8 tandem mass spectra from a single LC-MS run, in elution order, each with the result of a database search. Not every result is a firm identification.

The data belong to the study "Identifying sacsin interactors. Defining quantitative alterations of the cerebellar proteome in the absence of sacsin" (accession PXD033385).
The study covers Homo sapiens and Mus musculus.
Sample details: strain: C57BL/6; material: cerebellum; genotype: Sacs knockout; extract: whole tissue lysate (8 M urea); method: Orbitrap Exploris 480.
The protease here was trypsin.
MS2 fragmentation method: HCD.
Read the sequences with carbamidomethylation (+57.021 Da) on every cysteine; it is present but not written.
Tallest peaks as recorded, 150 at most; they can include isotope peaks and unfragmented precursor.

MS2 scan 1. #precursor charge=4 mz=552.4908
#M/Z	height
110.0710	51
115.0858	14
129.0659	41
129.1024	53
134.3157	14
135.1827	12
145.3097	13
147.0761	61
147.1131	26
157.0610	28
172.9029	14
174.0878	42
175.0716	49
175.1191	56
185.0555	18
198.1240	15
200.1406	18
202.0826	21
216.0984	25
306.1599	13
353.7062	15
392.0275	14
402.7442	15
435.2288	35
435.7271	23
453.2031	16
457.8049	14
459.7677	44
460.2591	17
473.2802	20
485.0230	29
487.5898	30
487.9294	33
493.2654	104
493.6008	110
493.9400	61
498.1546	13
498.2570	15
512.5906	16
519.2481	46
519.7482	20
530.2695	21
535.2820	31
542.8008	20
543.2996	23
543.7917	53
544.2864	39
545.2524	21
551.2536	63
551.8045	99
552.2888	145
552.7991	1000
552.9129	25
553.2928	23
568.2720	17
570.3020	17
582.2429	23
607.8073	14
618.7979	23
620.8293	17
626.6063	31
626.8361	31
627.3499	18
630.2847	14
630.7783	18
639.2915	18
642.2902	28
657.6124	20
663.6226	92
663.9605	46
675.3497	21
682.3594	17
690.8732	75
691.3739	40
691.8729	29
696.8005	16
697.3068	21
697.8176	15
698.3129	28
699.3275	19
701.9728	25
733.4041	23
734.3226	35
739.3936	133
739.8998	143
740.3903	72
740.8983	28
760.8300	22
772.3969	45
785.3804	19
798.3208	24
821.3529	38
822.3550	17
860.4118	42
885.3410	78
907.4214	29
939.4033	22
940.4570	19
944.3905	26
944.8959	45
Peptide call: NSQEDLQDRHVSSEEM(ox)MR
ID confidence: 85%
Also possible: NSQEDLQDRHVSSEEMM(ox)R (confidence 10%)
Localization is not certain.
Peak assignments, taking the likeliest candidate: 110.0710 is Imm-H | 174.0878 is a2 | 175.1191 is y1 | 185.0555 is b2-NH3 | 202.0826 is b2 | 306.1599 is y2 | 453.2031 is y3 | 545.2524 is y13+++ | 582.2429 is y4 | 626.6063 is y15+++ | 630.2847 is y10-H2O++ | 630.7783 is y10-NH3++ | 639.2915 is y10++ | 696.8005 is y11++ | 697.3068 is y11++ M+1 | 698.3129 is y17+++ | 760.8300 is y12++ | 798.3208 is y6 | 885.3410 is y7 | 939.4033 is y15++

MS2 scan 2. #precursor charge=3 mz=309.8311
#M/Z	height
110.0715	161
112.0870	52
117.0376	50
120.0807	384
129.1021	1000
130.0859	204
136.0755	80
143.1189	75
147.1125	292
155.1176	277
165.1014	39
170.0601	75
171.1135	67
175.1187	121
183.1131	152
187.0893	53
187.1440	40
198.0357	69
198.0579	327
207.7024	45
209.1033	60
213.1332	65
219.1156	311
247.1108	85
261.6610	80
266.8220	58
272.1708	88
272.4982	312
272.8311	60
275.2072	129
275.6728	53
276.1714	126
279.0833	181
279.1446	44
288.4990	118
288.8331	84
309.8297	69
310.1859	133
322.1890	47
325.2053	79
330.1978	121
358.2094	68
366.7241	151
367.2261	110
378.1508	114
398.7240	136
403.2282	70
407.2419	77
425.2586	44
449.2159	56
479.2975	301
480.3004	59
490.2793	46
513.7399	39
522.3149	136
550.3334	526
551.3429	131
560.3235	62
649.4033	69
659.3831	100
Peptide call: MM(ox)VAGFKK
ID confidence: 75%
Also possible: M(ox)MVAGFKK (confidence 25%)
Localization is not certain.
Peak assignments, taking the likeliest candidate: 120.0807 is Imm-F | 129.1021 is y1-H2O | 130.0859 is y1-NH3 | 147.1125 is y1 | 275.2072 is y2 | 275.6728 is y5++ | 279.0833 is b2 | 288.4990 is prec-CH4SO+++ | 288.8331 is prec-CH4SO+++ M+1 | 309.8297 is prec+++ | 325.2053 is y6++ | 366.7241 is y7-CH4SO++ | 367.2261 is y7-CH4SO++ M+1 | 378.1508 is b3 | 398.7240 is y7++ | 479.2975 is y4 | 480.3004 is y4 M+1 | 550.3334 is y5 | 649.4033 is y6

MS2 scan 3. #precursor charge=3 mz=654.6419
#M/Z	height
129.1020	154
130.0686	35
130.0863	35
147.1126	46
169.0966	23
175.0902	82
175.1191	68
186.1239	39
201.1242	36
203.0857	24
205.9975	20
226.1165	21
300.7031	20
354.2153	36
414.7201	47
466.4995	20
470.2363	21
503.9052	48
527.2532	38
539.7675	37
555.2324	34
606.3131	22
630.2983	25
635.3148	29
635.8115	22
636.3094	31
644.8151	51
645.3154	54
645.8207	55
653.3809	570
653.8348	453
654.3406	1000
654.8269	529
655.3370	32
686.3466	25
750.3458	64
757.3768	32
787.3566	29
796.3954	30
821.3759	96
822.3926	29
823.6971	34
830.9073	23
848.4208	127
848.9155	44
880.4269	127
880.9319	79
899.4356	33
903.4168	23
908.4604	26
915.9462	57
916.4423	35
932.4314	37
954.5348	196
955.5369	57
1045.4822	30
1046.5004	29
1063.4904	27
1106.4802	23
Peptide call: MAPSRADGLGGQADLM(ox)AER
ID confidence: 90%
Peak assignments: 175.0902 is a2 | 175.1191 is y1 | 203.0857 is b2 | 635.3148 is y5 | 686.3466 is y6-CH4SO | 750.3458 is y6 | 821.3759 is y7 | 848.4208 is y17-CH4SO++ | 848.9155 is y17-CH4SO++ M+1 | 880.4269 is y17++ | 880.9319 is y17++ M+1 | 899.4356 is b9 | 915.9462 is y18++ | 916.4423 is y18++ M+1 | 932.4314 is y8-NH3 | 1045.4822 is y10-H2O | 1063.4904 is y10

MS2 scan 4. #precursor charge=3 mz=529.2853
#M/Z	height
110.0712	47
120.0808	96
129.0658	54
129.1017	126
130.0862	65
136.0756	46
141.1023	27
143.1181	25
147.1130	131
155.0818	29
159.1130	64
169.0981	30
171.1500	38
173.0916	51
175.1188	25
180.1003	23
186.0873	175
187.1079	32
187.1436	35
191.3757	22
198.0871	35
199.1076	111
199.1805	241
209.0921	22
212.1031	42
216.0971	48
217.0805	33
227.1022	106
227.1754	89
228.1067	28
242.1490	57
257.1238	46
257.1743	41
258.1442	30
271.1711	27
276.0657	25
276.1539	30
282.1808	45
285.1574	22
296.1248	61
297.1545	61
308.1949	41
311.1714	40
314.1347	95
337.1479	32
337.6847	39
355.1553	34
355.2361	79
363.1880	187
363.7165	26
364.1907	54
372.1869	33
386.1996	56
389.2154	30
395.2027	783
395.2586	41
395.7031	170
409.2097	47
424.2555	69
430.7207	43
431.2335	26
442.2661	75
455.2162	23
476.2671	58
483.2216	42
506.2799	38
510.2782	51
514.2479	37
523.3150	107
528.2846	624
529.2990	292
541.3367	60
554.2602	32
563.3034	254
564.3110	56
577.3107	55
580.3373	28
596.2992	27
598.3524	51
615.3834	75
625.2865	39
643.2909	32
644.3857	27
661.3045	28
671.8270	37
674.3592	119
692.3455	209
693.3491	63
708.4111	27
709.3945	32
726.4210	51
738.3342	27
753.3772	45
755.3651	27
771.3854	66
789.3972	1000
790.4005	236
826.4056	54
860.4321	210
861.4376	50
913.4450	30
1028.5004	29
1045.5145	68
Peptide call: LLQSVGQAPESISEK
ID confidence: 99%
Peak assignments: 129.1017 is y1-H2O | 130.0862 is y1-NH3 | 141.1023 is int. AP-CO | 147.1130 is y1 | 159.1130 is int. SV-CO | 169.0981 is int. AP | 173.0916 is y3-H2O++ | 186.0873 is int. GQ | 187.1079 is int. SV | 198.0871 is int. QS-H2O | 199.1076 is int. PE-CO | 199.1805 is a2 | 209.0921 is int. PE-H2O | 216.0971 is int. QS | 217.0805 is int. ES | 227.1022 is int. PE | 227.1754 is b2 | 228.1067 is int. PE M+1 | 242.1490 is int. LQ | 257.1238 is int. GQA | 258.1442 is y2-H2O | 276.1539 is y2 | 285.1574 is int. VGQ | 296.1248 is int. PES-H2O | 297.1545 is int. QAP | 314.1347 is int. PES | 355.2361 is b3 | 363.1880 is y3 | 364.1907 is y3 M+1 | 372.1869 is int. QSVG | 386.1996 is y7-H2O++ | 395.2027 is y7++ | 395.7031 is y7++ M+1 | 424.2555 is b4-H2O | 430.7207 is y8++ | 442.2661 is b4 | 476.2671 is y4 | 514.2479 is y10-H2O++ | 523.3150 is b5-H2O | 541.3367 is b5 | 563.3034 is y5 | 564.3110 is y5 M+1 | 580.3373 is b6-H2O | 598.3524 is b6 | 643.2909 is int. PESISE | 671.8270 is y13-NH3++ | 692.3455 is y6 | 693.3491 is y6 M+1 | 708.4111 is b7-H2O | 709.3945 is b7-NH3 | 726.4210 is b7 | 771.3854 is y7-H2O | 789.3972 is y7 | 790.4005 is y7 M+1 | 860.4321 is y8 | 861.4376 is y8 M+1 | 1028.5004 is y10-NH3 | 1045.5145 is y10

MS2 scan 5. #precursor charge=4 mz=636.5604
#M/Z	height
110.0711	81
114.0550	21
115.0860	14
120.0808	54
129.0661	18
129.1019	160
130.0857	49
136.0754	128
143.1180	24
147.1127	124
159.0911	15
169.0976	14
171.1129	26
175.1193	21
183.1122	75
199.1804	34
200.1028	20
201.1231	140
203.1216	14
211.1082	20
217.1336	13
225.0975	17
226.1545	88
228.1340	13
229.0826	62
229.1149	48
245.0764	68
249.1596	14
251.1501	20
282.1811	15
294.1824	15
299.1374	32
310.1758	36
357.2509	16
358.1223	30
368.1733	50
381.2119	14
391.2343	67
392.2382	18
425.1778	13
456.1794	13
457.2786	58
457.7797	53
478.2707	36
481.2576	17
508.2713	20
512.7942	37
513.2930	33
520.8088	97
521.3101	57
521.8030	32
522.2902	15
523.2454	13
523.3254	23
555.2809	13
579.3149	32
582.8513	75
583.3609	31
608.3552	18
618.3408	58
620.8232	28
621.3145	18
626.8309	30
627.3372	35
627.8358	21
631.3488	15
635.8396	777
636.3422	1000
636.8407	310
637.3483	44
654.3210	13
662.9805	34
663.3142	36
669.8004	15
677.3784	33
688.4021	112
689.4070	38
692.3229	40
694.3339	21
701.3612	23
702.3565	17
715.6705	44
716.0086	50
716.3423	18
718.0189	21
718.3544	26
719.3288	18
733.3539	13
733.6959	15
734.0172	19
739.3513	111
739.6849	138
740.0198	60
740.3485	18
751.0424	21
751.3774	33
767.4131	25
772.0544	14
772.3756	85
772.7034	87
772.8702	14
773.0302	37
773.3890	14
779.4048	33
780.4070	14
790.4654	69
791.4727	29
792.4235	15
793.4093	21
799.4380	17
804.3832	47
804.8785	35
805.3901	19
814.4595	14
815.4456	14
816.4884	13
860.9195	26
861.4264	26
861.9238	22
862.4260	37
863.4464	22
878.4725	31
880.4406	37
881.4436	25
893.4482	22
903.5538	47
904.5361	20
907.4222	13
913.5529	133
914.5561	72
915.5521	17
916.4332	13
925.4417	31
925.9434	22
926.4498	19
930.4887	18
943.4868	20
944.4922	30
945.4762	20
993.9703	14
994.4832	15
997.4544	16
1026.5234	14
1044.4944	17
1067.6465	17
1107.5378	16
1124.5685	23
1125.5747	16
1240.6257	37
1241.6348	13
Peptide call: EVVAASHELGQDYEHVTM(ox)LRDK
ID confidence: 99%
Peak assignments: 110.0711 is Imm-H | 129.1019 is y1-H2O | 130.0857 is y1-NH3 | 136.0754 is Imm-Y | 147.1127 is y1 | 201.1231 is a2 | 211.1082 is b2-H2O | 229.1149 is b2 | 310.1758 is b3-H2O | 381.2119 is b4-H2O | 425.1778 is int. ASHE | 508.2713 is y8++ | 654.3210 is y10++ | 662.9805 is y16+++ | 663.3142 is y16+++ M+1 | 715.6705 is y18+++ | 716.0086 is y18+++ M+1 | 716.3423 is y18+++ M+2 | 739.3513 is y19+++ | 739.6849 is y19+++ M+1 | 740.0198 is y19+++ M+2 | 740.3485 is y19+++ M+3 | 772.3756 is y20+++ | 772.7034 is y20+++ M+1 | 779.4048 is y6 | 780.4070 is y6 M+1 | 804.3832 is y13++ | 804.8785 is y13++ M+1 | 860.9195 is y14++ | 861.4264 is y14++ M+1 | 861.9238 is y14++ M+2 | 862.4260 is y14++ M+3 | 878.4725 is y7 | 916.4332 is y15-H2O++ | 925.4417 is y15++ | 925.9434 is y15++ M+1 | 926.4498 is y15++ M+2 | 993.9703 is y16++

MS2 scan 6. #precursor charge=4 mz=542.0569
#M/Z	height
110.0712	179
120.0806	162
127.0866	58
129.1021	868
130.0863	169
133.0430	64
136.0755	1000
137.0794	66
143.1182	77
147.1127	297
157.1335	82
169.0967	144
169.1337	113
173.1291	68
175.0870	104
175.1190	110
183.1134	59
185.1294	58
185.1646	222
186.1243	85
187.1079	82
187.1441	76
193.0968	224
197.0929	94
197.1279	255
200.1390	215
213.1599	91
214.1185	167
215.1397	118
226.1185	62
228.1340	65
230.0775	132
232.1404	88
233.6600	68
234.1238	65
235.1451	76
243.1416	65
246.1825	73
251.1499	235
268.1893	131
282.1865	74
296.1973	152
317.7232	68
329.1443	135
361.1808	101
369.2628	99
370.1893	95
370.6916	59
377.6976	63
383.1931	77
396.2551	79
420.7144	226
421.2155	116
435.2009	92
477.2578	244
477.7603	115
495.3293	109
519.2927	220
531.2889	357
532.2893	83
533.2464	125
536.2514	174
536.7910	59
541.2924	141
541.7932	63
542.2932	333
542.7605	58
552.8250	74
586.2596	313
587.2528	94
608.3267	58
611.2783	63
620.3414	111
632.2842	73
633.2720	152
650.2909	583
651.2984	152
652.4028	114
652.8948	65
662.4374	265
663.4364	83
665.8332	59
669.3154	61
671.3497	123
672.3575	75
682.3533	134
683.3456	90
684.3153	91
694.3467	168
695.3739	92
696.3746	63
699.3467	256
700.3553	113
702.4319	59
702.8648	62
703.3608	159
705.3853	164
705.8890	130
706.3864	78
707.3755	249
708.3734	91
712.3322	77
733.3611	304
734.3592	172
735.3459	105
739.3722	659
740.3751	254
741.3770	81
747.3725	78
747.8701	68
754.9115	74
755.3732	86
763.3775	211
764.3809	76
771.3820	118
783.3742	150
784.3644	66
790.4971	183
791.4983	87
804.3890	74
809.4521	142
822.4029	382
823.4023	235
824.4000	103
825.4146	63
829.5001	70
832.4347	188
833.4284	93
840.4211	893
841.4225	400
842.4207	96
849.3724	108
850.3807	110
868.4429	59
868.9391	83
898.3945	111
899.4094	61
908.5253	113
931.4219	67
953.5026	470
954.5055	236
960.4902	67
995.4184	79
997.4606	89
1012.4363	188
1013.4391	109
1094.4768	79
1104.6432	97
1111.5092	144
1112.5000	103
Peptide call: AKPVVPNKIEINVLNTCQK
ID confidence: 90%
Peak assignments: 129.1021 is y1-H2O | 130.0863 is y1-NH3 | 133.0430 is Imm-C(cam) | 147.1127 is y1 | 183.1134 is b2-NH3 | 200.1390 is b2 | 396.2551 is b4 | 435.2009 is y3 | 495.3293 is b5 | 536.2514 is y4 | 632.2842 is y5-H2O | 633.2720 is y5-NH3 | 650.2909 is y5 | 651.2984 is y5 M+1 | 763.3775 is y6 | 764.3809 is y6 M+1

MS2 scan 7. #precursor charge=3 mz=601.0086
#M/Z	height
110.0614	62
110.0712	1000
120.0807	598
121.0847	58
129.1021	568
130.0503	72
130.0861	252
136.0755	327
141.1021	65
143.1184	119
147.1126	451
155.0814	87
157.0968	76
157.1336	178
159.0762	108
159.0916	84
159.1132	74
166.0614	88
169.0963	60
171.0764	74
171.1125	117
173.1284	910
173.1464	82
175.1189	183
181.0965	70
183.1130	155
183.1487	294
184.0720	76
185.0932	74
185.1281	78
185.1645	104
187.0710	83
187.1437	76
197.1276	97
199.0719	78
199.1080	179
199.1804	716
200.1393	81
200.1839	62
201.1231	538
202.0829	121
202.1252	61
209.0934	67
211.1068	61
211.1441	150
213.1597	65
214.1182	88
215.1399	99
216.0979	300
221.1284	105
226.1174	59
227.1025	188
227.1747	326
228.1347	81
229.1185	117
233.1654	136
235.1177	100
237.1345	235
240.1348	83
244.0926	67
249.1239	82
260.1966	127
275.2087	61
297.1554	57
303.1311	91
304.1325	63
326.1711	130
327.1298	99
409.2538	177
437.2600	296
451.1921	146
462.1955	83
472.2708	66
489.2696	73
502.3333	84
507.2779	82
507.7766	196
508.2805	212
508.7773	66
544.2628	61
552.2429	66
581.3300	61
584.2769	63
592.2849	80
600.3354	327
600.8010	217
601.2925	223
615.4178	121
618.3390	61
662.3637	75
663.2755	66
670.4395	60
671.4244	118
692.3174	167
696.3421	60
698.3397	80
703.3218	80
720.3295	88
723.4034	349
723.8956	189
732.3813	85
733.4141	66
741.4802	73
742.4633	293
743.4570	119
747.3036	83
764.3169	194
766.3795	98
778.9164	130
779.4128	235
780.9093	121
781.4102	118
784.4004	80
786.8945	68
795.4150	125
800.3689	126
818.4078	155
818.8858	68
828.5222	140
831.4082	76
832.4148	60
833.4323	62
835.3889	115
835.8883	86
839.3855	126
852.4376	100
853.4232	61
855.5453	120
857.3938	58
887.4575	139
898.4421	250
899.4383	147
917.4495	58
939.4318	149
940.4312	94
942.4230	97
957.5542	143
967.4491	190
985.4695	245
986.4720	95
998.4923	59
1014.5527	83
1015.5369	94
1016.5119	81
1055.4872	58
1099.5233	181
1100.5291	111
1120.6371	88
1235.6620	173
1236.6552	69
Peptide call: LIEPLDYENVIVQKK
ID confidence: 99%
Peak assignments: 129.1021 is y1-H2O | 130.0861 is y1-NH3 | 136.0755 is Imm-Y | 147.1126 is y1 | 199.1804 is a2 | 200.1839 is a2 M+1 | 227.1747 is b2 | 275.2087 is y2 | 326.1711 is int. PLD | 502.3333 is y4 | 615.4178 is y5 | 618.3390 is y10++ | 723.4034 is y12++ | 778.9164 is y13-H2O++ | 779.4128 is y13-NH3++ | 828.5222 is y7 | 1120.6371 is y9 | 1235.6620 is y10 | 1236.6552 is y10 M+1

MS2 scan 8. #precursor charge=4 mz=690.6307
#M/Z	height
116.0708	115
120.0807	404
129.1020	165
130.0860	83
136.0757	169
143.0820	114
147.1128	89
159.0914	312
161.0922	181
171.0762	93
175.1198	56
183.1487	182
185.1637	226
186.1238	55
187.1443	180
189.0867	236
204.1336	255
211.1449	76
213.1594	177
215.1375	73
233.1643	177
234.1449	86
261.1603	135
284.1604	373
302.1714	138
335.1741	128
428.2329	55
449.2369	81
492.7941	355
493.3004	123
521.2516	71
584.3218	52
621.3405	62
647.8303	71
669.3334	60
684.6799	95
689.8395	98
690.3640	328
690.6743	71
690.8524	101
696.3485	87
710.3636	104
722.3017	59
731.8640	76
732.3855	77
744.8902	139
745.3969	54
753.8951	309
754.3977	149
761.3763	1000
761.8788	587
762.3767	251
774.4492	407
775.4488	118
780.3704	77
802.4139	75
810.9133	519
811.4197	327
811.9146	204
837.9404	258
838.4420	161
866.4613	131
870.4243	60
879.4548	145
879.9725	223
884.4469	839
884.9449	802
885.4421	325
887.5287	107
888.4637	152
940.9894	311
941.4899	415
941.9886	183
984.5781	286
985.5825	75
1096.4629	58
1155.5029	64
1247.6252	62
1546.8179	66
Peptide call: VLLEEGSAHRLVDSPATPIWQLISK
ID confidence: 90%
Peak assignments: 129.1020 is y1-H2O | 130.0860 is y1-NH3 | 147.1128 is y1 | 159.0914 is Imm-W | 185.1637 is a2 | 213.1594 is b2 | 234.1449 is y2 | 492.7941 is y8++ | 493.3004 is y8++ M+1 | 584.3218 is b5 | 710.3636 is b7-H2O | 744.8902 is b14-H2O++ | 745.3969 is b14-H2O++ M+1 | 753.8951 is b14++ | 754.3977 is b14++ M+1 | 774.4492 is y6 | 775.4488 is y6 M+1 | 802.4139 is b15++ | 837.9404 is b16++ | 838.4420 is b16++ M+1 | 879.4548 is b17-H2O++ | 887.5287 is y7 | 888.4637 is b17++ | 984.5781 is y8 | 985.5825 is y8 M+1